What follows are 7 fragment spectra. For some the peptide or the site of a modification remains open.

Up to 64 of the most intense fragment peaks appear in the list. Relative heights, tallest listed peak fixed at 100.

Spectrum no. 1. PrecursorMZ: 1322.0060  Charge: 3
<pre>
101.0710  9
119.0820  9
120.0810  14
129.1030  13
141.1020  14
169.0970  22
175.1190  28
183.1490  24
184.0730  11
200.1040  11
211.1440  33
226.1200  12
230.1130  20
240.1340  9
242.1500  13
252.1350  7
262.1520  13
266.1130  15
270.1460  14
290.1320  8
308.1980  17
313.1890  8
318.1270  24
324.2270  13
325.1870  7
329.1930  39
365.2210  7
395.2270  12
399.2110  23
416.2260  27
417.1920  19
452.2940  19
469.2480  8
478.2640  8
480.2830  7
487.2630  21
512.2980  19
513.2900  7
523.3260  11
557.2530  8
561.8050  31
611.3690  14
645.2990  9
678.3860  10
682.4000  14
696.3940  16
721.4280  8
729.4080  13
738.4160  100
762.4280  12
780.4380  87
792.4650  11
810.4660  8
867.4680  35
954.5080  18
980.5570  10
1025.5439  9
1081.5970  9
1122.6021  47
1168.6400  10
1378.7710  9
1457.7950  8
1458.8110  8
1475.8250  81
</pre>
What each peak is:
175.12  y1
329.19  y3
416.23  y4
487.26  y5
780.44  y8
867.47  y9
980.56  y10
1081.60  y11
1168.64  y12
1378.77  y14
1475.83  y15
738.42  y15++
318.13  b2
417.19  b3
200.10  y4-NH3++
469.25  y5-H2O
762.43  y8-H2O
1458.81  y15-NH3
729.41  y15-H2O++
290.13  a2
141.10  int. AP-CO
169.10  int. AP
183.15  int. PL-CO
211.14  int. PL
240.13  int. APA
242.15  int. LQ
252.14  int. PAT-H2O
270.15  int. PAT
308.20  int. LPP
313.19  int. LQA
324.23  int. PLL
365.22  int. PPVA
395.23  int. SLPP
480.28  int. PATPL
523.33  int. PLLQA
101.07  immonium Q
Interpretation: MWVVESAS[Phospho]PSPSAPATPLLQASSLPPLSTLSPPVASPGR at M+1
Confidence: 0.55
Other contenders: MWVVESASPS[Phospho]PSAPATPLLQASSLPPLSTLSPPVASPGR at M+1 (prob. 0.15); MWVVES[Phospho]ASPSPSAPATPLLQASSLPPLSTLSPPVASPGR at M+1 (prob. 0.10); other (prob. 0.20)
Same sequence; the site is what is uncertain.

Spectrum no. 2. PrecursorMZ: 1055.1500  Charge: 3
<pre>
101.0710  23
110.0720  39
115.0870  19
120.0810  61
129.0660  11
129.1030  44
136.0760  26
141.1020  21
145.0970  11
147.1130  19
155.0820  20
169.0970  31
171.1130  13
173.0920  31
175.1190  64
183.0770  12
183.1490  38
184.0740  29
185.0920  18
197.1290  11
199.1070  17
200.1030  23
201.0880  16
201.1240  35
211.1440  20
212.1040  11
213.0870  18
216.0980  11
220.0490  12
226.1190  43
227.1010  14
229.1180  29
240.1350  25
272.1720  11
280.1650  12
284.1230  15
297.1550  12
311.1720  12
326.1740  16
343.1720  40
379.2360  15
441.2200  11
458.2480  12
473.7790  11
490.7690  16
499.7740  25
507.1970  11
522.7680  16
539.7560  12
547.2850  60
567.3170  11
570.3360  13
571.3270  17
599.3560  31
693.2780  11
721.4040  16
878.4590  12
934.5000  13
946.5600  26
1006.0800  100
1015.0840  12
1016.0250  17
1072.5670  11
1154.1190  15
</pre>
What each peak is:
175.12  y1
547.29  y5
539.76  y9++
490.77  y9-H3PO4++
934.50  y18-H3PO4++
1016.03  y19-H3PO4++
1072.57  y20-H3PO4++
1154.12  y21-H3PO4++
507.20  b5-CH4SO
693.28  b6-CH4SO
110.07  immonium H
136.08  immonium Y
Interpretation: M[Oxidation]NGDHWYLYITSPTSSLTPPRT[Phospho]PTSSR at M+2
Confidence: 0.35
Other contenders: other (prob. 0.65)

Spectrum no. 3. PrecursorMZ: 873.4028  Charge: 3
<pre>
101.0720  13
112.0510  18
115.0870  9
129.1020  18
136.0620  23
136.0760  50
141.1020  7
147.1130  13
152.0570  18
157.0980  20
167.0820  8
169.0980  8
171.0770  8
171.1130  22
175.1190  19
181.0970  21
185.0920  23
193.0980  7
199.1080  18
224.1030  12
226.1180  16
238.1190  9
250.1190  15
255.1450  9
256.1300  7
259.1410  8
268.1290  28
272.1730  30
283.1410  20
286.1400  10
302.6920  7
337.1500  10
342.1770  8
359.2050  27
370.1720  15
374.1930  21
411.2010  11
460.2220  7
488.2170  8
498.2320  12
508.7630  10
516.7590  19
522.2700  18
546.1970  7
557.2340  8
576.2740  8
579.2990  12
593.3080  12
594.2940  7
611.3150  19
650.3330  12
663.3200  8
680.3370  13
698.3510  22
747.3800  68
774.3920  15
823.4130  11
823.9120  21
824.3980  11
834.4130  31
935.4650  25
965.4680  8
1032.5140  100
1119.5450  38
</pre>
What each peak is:
175.12  y1
774.39  b8
101.07  immonium Q
Interpretation: FVGGDQLGSTGNPSNPGES[Phospho]FLTSIR at M+1
Confidence: 0.15
Other contenders: FVGGDQLGSTGNPSNPGESFLT[Phospho]SIR at M+1 (prob. 0.10); FVGGDQLGSTGNPSNPGESFLTS[Phospho]IR at M+1 (prob. 0.10); other (prob. 0.65)
Same sequence; the site is what is uncertain.

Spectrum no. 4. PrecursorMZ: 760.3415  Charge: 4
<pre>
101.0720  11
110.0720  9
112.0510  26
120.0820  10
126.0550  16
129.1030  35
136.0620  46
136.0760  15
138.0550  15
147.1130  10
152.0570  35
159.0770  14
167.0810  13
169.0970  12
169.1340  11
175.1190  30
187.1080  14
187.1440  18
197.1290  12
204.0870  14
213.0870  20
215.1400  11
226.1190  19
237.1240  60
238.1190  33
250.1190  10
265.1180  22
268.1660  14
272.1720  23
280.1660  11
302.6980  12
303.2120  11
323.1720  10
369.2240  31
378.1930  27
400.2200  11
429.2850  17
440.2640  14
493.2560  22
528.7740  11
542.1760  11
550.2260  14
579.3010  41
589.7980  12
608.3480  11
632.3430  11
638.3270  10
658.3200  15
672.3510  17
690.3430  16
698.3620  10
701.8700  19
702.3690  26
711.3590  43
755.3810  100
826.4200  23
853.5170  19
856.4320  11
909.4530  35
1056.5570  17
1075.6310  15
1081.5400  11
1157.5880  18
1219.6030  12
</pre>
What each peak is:
175.12  y1
272.17  y2
658.32  y7
755.38  y8
378.19  y8++
856.43  y9
1081.54  y11
589.80  y12++
638.33  y13++
159.08  b2
268.17  int. PAV
323.17  int. PPQ
101.07  immonium Q
110.07  immonium H
Interpretation: TGS[Phospho]PAVTPGPGHNLSAAS[Phospho]PPPQTPGGSQGPR at M+1
Confidence: 0.25
Other contenders: TGS[Phospho]PAVT[Phospho]PGPGHNLSAASPPPQTPGGSQGPR at M+1 (prob. 0.20); TGSPAVT[Phospho]PGPGHNLSAAS[Phospho]PPPQTPGGSQGPR at M+1 (prob. 0.20); TGS[Phospho]PAVTPGPGHNLS[Phospho]AASPPPQTPGGSQGPR at M+1 (prob. 0.05); other (prob. 0.30)
Same sequence; the site is what is uncertain.

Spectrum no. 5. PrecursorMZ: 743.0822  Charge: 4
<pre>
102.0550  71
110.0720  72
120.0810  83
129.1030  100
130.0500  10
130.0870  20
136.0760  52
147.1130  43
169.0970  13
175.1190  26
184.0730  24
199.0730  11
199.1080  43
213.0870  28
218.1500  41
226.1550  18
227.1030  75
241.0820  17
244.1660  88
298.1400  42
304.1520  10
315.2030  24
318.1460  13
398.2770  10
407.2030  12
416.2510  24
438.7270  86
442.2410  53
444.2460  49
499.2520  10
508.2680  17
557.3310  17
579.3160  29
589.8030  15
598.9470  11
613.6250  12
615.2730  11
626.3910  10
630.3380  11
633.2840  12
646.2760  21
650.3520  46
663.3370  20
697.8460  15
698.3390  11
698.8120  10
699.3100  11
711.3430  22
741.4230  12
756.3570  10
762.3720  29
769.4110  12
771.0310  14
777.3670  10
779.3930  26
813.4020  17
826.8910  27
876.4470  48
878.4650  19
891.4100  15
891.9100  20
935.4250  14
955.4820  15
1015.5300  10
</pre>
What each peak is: no assignments
Interpretation: unknown

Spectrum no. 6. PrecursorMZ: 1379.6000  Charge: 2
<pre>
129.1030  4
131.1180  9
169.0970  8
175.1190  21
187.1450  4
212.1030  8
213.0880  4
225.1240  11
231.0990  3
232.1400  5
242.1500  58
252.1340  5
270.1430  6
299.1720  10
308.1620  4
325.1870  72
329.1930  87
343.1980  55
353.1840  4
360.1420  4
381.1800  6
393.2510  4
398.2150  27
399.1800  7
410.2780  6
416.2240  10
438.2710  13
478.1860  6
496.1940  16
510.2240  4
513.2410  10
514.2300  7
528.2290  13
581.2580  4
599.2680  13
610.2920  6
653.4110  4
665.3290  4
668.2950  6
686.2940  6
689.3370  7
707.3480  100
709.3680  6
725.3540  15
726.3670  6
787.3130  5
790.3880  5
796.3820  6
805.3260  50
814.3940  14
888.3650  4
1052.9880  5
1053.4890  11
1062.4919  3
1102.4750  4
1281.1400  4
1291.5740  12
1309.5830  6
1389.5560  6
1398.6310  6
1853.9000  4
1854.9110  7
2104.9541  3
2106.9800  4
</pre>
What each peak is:
175.12  y1
232.14  y2
329.19  y3
496.19  y4
805.33  y7
242.15  b2
343.20  b3
398.22  y4-H3PO4
478.19  y4-H2O
513.24  y5-H3PO4
610.29  y6-H3PO4
707.35  y7-H3PO4
787.31  y7-H2O
888.37  y8-H3PO4
1389.56  y13-H3PO4
225.12  b2-NH3
325.19  b3-H2O
438.27  b4-H2O
1853.90  b18-H3PO4
169.10  int. PA
213.09  int. PD
231.10  int. TE
252.13  int. PAT-H2O
270.14  int. PAT
360.14  int. TEE
528.23  int. PATEE
599.27  int. PATEEA
1854.91  b18-H3PO4 isotope
Interpretation: LQTIPATEEASKPSGMET[Phospho]PPDS[Phospho]PGR at M+2
Confidence: 0.50
Other contenders: LQTIPATEEAS[Phospho]KPSGMETPPDS[Phospho]PGR at M+2 (prob. 0.30); LQTIPAT[Phospho]EEASKPSGMETPPDS[Phospho]PGR at M+2 (prob. 0.05); other (prob. 0.15)
Same sequence; the site is what is uncertain.
Taxon: Neurospora crassa

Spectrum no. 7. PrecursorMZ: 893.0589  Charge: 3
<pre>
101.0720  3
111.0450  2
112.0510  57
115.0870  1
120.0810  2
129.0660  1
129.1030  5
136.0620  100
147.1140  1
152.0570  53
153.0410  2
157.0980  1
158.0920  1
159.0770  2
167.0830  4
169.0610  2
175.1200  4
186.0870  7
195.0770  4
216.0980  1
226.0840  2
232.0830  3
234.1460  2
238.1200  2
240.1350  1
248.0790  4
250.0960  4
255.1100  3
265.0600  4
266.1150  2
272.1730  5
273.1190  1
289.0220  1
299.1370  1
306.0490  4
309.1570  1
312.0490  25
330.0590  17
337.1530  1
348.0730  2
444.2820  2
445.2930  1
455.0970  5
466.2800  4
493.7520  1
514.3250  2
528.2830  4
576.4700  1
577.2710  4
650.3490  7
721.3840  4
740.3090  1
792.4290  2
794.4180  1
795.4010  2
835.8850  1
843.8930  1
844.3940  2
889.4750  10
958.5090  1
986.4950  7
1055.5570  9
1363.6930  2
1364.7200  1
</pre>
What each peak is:
175.12  y1
650.35  y6
721.38  y7
792.43  y8
889.48  y9
577.27  y11++
186.09  b2
273.12  b3
958.51  y10-H3PO4
1055.56  y11-H3PO4
528.28  y11-H3PO4++
169.06  b2-NH3
255.11  b3-H2O
158.09  a2
101.07  immonium Q
Interpretation: GQSAAS[Phospho]NQSSKAPSAAPS[Phospho]PAASSTSLR at M+1
Confidence: 0.35
Other contenders: GQSAASNQS[Phospho]SKAPSAAPS[Phospho]PAASSTSLR at M+1 (prob. 0.15); GQSAASNQSSKAPS[Phospho]AAPS[Phospho]PAASSTSLR at M+1 (prob. 0.15); GQSAASNQSS[Phospho]KAPSAAPS[Phospho]PAASSTSLR at M+1 (prob. 0.15); other (prob. 0.20)
Same sequence; the site is what is uncertain.

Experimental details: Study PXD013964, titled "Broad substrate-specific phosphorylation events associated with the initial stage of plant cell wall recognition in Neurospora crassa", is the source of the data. The sample comes from Neurospora crassa. The peptides result from digestion with trypsin. Measurements were performed with Q Exactive as the instrument.